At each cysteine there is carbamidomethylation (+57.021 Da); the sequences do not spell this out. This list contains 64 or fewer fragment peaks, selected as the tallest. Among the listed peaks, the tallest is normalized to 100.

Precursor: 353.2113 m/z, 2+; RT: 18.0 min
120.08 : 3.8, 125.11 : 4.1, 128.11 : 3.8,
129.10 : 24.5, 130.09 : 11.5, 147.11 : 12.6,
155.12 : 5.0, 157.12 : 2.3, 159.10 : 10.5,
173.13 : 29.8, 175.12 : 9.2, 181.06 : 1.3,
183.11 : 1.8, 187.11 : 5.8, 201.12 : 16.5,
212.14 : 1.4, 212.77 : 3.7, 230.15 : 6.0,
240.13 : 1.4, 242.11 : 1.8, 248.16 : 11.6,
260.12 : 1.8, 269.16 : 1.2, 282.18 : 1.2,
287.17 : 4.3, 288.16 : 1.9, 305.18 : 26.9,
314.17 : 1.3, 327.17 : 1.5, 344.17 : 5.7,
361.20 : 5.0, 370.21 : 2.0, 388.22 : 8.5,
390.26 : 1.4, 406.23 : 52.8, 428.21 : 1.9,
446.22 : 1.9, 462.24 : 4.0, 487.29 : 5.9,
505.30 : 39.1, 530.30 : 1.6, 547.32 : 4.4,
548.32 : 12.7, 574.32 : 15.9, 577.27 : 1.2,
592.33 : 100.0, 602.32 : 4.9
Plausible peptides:
* LSVTGTK	0.99
PTMs: none | Calculated mass: 704.4069 Da | Precursor mass error: +1.7 ppm | Explained intensity: 77% | Protein match: Oxidoreductase, Gfo/Idh/MocA family (BruAb1_1589, Q57BS0) | Protein positions: 225-231 | Taxon: Brucella abortus | Neutral mass: 704.408 Da
Assigned peaks: 592.33: y6, 406.23: y4, 505.30: y5, 173.13: a2, 305.18: y3, 129.10: y1-H2O, 201.12: b2, 574.32: y6-H2O, 147.11: y1, 248.16: y2, 388.22: y4-H2O, 230.15: y2-H2O, 487.29: y5-H2O, 187.11: SV internal, 287.17: y3-H2O, 288.16: y3-NH3, 260.12: TGT internal, 242.11: TGT-H2O internal, 183.11: b2-H2O, 282.18: b3-H2O

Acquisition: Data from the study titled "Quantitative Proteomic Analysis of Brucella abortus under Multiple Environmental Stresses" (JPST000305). Taxon: Brucella abortus. Sample details: strain: 104-M; material: cells. Protease used: trypsin. The mass spectrometer was Q Exactive.